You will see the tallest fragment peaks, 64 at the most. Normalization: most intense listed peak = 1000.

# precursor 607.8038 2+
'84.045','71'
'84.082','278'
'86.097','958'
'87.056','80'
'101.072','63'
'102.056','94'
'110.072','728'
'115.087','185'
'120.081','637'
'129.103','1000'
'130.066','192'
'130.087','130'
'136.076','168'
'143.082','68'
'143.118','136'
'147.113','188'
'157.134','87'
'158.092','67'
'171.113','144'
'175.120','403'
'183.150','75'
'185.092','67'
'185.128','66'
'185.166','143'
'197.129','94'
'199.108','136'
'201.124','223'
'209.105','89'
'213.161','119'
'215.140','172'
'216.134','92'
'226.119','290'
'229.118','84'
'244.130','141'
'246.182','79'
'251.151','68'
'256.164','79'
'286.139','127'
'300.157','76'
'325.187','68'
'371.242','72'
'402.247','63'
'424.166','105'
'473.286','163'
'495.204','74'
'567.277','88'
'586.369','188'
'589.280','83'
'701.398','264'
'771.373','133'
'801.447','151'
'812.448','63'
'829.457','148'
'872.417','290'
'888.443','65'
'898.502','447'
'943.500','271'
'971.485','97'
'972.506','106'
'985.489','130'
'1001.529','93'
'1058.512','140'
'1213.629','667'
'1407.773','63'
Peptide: DGVNQDLANLR - very likely, 90%
Modified residues: none
Chemical formula: C49H83N17O19
Theoretical neutral mass: 1213.6051 Da
Precursor error: -9.9 ppm
Bond coverage: 7 of 10
Organism: Streptomyces rimosus
Termini: one end was not made by the enzyme
Explained peaks: y1 175.120 | y3 402.247 | y4 473.286 | y5 586.369 | y6 701.398 | y7 829.457 | y8 943.500 | y1-NH3 158.092 | a3 244.130 | DLA internal 300.157 | imm Q-NH3 84.045 | imm L/I 86.097 | imm N 87.056 | imm Q 101.072

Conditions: Sample: Streptomyces rimosus subsp. rimosus. Sample conditions: material: cells. Proteins were digested with trypsin. The instrument in this experiment was Q Exactive HF. Where isotope peaks gave a fragment's charge, it was converted to its singly charged m/z.